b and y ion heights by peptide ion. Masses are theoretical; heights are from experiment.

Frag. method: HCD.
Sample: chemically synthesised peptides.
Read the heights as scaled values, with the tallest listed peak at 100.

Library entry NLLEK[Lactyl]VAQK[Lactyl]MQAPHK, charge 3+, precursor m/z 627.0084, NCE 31
peak 147.11 / 51 (y1)
peak 228.13 / 86 (b2)
peak 284.17 / 47 (y2)
peak 335.69 / 3 (b5^2)
peak 341.22 / 29 (b3)
peak 381.22 / 100 (y3)
peak 452.26 / 38 (y4)
peak 456.24 / 11 (y7^2)
peak 470.26 / 3 (b4)
peak 520.27 / 15 (y8^2)
peak 580.32 / 33 (y5)
peak 584.83 / 2 (b9^2)
peak 670.38 / 26 (b5)
peak 705.38 / 8 (y11^2)
peak 711.36 / 51 (y6)
peak 714.38 / 20 (b11^2)
peak 769.45 / 22 (b6)
peak 769.90 / 3 (y12^2)
peak 911.48 / 43 (y7)
peak 1039.54 / 21 (y8)
peak 1110.57 / 68 (y9)
peak 1209.64 / 28 (y10)

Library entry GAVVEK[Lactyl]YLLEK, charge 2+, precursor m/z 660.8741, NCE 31
peak 129.07 / 20 (b2)
peak 147.11 / 42 (y1)
peak 228.13 / 100 (b3)
peak 276.16 / 28 (y2)
peak 327.20 / 12 (b4)
peak 389.24 / 35 (y3)
peak 433.26 / 4 (y6^2)
peak 456.25 / 4 (b5)
peak 502.32 / 34 (y4)
peak 523.30 / 1 (b9^2)
peak 547.31 / 7 (y8^2)
peak 656.36 / 12 (b6)
peak 665.39 / 22 (y5)
peak 819.42 / 5 (b7)
peak 865.50 / 31 (y6)
peak 932.51 / 4 (b8)
peak 994.55 / 69 (y7)
peak 1045.59 / 2 (b9)
peak 1093.61 / 53 (y8)
peak 1192.68 / 4 (y9)

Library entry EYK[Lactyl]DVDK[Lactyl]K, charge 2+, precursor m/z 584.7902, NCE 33
peak 147.11 / 16 (y1)
peak 293.11 / 3 (b2)
peak 347.23 / 76 (y2)
peak 438.74 / 16 (y6^2)
peak 462.26 / 41 (y3)
peak 493.23 / 7 (b3)
peak 520.27 / 5 (y7^2)
peak 561.32 / 33 (y4)
peak 608.26 / 1 (b4)
peak 676.35 / 100 (y5)
peak 707.32 / 1 (b5)
peak 876.47 / 44 (y6)
peak 1039.53 / 2 (y7)

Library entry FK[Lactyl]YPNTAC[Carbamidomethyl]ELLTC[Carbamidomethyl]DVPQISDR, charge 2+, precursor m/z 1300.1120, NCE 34
peak 175.12 / 49 (y1)
peak 348.19 / 73 (b2)
peak 377.18 / 24 (y3)
peak 511.26 / 17 (b3)
peak 715.37 / 100 (y6)
peak 814.44 / 64 (y7)